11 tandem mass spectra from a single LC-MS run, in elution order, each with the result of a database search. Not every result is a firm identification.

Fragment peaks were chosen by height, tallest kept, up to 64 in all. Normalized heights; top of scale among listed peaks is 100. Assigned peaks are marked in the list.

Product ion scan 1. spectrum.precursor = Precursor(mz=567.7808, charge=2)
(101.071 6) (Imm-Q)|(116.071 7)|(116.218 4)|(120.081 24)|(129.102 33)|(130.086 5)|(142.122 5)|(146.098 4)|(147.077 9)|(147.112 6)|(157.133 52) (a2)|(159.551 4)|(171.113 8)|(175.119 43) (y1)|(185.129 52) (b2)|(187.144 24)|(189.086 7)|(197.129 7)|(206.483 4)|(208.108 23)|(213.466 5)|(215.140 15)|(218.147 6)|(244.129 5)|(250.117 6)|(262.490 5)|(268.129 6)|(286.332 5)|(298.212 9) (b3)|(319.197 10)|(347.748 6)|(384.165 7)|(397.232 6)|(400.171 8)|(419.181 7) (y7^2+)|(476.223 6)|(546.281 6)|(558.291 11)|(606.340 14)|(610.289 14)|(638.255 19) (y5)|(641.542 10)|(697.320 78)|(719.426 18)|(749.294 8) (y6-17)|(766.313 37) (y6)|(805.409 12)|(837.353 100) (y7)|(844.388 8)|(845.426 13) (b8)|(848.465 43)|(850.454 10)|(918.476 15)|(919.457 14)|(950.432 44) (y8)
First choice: ALLAQM[Dioxidation]NADR
P(correct): 85%
Competing matches: none
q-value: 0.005 | Taxon: Drosophila melanogaster | Neutral mass: 1133.547 Da

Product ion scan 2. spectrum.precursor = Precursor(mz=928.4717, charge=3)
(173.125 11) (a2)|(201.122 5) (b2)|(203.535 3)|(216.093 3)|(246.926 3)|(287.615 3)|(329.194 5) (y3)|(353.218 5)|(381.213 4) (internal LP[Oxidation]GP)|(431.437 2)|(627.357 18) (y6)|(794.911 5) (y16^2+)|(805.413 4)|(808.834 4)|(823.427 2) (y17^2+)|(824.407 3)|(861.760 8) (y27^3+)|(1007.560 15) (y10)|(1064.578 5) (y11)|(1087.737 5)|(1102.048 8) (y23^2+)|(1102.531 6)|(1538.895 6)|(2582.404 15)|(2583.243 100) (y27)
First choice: SLP[Oxidation]GPIGSQGDIGPP[Oxidation]GEQGPP[Oxidation]GLP[Oxidation]GKPGR
P(correct): 30%
Competing matches: none
Neutral mass: 2782.393 Da

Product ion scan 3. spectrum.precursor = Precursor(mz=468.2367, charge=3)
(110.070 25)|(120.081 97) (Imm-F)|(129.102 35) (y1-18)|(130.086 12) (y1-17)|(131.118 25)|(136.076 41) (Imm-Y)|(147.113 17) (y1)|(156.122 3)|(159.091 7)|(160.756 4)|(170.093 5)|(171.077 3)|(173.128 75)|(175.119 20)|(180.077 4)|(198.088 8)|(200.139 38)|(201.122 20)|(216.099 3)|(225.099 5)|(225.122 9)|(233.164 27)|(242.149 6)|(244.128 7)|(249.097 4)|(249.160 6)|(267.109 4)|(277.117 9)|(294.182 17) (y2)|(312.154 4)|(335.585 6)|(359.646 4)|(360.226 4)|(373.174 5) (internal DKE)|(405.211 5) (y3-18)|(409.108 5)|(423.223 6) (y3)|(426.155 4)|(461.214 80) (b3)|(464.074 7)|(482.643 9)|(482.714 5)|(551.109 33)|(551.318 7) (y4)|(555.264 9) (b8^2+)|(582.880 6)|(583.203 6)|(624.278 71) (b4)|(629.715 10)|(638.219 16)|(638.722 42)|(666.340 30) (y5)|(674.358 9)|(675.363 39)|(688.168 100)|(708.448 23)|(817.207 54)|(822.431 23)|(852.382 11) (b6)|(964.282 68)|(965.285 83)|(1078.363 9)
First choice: [Acetyl]-RFDYIDKEFK
P(correct): 70%
Competing matches: none
Neutral mass: 1401.688 Da

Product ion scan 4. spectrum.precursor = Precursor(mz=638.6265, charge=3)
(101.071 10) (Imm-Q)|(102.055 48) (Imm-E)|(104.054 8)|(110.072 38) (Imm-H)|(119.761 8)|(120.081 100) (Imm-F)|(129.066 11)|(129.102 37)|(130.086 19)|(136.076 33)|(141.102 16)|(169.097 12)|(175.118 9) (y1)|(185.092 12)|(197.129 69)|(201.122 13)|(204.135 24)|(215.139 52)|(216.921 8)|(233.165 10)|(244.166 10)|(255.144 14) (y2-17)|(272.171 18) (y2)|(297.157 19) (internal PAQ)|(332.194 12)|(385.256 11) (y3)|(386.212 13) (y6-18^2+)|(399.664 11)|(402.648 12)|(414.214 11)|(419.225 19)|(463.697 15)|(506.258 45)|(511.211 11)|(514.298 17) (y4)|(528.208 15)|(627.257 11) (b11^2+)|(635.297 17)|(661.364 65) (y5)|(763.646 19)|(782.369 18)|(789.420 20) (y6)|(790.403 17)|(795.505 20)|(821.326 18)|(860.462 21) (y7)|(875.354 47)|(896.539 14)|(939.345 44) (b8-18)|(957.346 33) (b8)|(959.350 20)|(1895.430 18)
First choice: HPEFSDEDPAQFELPR
P(correct): 99%
Competing matches: none
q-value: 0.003 | Taxon: Drosophila melanogaster | Neutral mass: 1912.858 Da

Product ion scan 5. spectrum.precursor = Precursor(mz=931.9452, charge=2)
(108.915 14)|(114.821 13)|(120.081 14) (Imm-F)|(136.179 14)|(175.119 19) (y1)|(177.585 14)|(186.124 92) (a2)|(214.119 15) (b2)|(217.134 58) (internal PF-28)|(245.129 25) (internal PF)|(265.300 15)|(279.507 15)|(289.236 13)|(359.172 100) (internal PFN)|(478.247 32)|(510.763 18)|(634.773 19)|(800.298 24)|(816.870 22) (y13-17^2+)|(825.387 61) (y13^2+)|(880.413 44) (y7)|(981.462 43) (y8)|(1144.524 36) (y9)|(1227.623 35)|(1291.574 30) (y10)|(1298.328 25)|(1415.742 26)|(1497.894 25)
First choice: NVPFNFYTTSEM[Oxidation]LQR
P(correct): 90%
Competing matches: none
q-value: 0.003 | Taxon: Drosophila melanogaster | Neutral mass: 1861.876 Da

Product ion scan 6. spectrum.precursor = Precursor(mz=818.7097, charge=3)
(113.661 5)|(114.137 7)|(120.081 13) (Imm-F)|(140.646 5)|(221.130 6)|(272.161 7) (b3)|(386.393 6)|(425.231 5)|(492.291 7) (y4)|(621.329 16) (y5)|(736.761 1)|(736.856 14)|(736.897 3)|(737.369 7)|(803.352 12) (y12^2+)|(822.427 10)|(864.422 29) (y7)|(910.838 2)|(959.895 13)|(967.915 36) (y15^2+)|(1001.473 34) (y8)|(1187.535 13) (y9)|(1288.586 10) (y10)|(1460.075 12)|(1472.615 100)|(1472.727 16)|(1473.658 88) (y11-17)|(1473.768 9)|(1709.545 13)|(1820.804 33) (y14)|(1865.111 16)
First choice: IGTTFNSQDW[Oxidation]TWHQDEIFGR
P(correct): 35%
Competing matches: none
Neutral mass: 2453.107 Da

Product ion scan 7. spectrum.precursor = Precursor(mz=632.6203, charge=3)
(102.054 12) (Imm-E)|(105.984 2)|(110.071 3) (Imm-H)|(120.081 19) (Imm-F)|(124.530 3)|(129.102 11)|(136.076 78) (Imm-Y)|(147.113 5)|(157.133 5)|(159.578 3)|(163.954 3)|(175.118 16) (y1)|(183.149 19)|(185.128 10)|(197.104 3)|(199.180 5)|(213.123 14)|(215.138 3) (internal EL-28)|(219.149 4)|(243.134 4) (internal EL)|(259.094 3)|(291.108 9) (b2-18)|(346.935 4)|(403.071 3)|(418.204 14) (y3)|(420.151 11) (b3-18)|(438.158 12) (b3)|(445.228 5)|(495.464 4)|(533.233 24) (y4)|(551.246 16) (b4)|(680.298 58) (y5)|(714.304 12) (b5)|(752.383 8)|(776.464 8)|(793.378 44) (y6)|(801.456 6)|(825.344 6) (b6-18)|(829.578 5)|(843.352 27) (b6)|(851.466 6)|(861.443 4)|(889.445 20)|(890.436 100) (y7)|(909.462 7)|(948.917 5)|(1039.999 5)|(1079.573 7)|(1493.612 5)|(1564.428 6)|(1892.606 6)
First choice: [Acetyl]-EHELYEYPLFDNER
P(correct): 85%
Competing matches: none
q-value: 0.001 | Taxon: Drosophila melanogaster | Neutral mass: 1894.839 Da

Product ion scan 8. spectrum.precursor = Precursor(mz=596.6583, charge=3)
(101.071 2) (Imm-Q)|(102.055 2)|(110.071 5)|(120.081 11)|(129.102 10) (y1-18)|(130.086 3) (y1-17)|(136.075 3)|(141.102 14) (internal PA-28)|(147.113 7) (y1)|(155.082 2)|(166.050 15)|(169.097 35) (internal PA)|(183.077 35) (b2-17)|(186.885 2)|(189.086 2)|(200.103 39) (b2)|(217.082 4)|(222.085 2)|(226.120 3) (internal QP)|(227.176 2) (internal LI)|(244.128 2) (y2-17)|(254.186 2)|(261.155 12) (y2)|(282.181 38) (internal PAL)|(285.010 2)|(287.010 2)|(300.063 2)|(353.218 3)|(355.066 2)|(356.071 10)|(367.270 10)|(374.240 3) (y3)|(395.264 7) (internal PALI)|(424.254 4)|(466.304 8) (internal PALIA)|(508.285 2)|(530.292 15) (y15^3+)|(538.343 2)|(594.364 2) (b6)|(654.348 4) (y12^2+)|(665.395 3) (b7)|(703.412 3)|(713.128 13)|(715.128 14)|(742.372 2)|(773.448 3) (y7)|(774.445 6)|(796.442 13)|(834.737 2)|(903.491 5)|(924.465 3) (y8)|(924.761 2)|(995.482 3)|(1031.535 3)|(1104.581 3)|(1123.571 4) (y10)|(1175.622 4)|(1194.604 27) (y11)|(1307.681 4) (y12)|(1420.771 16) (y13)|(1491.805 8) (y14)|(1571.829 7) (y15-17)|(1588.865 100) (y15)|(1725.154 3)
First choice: AQPALIAAQEALNTLNK plus a sodium ion in place of a proton (+21.982 Da), site not determined
P(correct): 90%
Competing matches: none
Taxon: Drosophila melanogaster | Neutral mass: 1786.953 Da

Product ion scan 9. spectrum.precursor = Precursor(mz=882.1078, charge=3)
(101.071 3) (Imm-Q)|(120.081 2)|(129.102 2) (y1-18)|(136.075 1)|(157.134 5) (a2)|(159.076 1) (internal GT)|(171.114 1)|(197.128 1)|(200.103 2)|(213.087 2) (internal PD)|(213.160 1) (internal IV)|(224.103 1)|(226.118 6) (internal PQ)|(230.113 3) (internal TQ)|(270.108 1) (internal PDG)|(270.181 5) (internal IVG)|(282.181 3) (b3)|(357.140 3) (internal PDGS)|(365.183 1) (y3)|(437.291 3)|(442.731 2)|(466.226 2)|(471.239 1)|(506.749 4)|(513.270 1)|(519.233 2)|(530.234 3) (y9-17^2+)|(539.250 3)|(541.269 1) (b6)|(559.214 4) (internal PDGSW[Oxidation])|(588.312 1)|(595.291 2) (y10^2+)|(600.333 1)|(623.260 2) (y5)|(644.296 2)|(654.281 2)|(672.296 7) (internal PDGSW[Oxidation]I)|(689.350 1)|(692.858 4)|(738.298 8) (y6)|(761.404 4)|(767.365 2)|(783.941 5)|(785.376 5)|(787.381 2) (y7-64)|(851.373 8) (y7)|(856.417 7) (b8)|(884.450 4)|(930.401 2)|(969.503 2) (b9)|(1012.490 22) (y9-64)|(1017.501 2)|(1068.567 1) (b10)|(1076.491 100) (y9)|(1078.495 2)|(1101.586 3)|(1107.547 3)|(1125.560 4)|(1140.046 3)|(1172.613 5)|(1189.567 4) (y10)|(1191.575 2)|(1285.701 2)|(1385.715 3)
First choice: ALPDGSW[Oxidation]IIVGTTQLPQLDEEM[Oxidation]AK
P(correct): 30%
Competing matches: none
Neutral mass: 2643.302 Da

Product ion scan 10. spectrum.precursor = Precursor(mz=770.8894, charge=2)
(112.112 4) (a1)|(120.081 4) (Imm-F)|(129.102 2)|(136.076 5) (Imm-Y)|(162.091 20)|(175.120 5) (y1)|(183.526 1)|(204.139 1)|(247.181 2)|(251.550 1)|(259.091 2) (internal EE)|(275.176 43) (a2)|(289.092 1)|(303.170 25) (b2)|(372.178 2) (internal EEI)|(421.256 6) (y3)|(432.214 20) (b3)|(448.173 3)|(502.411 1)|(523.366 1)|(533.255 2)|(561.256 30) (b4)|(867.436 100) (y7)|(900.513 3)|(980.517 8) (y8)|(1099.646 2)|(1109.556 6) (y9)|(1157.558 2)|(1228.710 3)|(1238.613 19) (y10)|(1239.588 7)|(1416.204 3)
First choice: [Delta:H(2)C(2)]-IYEEIPSFDFVR
P(correct): 85%
Competing matches: none
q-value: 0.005 | Taxon: Drosophila melanogaster | Neutral mass: 1539.764 Da

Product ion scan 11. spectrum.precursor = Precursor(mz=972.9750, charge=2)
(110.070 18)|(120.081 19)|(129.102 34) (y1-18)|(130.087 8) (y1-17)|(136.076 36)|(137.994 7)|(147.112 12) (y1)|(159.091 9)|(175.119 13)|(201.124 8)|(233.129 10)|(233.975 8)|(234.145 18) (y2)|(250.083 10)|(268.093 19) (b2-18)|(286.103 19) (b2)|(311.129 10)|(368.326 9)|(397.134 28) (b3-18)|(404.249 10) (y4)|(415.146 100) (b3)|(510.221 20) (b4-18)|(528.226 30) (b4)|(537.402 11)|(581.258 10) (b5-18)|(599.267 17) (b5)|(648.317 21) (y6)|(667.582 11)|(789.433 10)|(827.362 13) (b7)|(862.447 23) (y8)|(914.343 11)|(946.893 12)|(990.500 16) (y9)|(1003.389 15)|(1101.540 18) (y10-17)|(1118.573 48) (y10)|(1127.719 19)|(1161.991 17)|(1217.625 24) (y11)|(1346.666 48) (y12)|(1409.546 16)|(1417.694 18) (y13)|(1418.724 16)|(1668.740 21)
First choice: [Acetyl]-ENELAEVQQTLEDAVSK
P(correct): 70%
Competing matches: none
Neutral mass: 1943.935 Da

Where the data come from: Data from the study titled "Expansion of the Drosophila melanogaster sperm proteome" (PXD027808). The sample is from Drosophila melanogaster. Sample conditions: strain: w1118; material: sperm from seminal vesicles; time: 7 days old; medium: cornmeal medium. Proteolysis: trypsin. The spectra were recorded on Q Exactive.